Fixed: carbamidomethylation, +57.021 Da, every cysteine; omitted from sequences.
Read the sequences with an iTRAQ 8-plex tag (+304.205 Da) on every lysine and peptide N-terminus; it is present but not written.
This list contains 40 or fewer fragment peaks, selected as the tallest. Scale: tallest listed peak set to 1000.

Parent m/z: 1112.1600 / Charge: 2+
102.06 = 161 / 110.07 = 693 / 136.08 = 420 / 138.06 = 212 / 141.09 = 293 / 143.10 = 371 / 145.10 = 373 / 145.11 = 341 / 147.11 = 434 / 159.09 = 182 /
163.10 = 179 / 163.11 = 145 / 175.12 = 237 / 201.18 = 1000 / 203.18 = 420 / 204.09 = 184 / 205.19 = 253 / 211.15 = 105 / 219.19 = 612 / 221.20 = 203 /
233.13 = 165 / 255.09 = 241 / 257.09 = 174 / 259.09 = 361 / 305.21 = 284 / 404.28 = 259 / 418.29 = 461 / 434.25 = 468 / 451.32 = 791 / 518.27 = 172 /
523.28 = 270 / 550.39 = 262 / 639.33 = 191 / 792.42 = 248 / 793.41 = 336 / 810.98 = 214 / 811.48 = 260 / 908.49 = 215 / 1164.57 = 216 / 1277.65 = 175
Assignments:
ion	m/z
y1 +K	451.32
y2 +V	550.39
b1 +E	434.25
b8	1164.57
b9 +L	1277.65
imm E	102.06
cleaved tag	305.21
Interpretation: ETSGNLEQ(+0.98)LLLAVVK
ID confidence: likely
Other candidates: ETSGN(+0.98)LEQLLLAVVK (unlikely)
Precursor neutral mass: 2222.305 Da

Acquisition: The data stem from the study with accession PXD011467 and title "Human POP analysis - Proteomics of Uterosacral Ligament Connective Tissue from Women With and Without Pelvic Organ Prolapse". Taxon: Homo sapiens. Proteolysis: trypsin. Recorded on Q Exactive.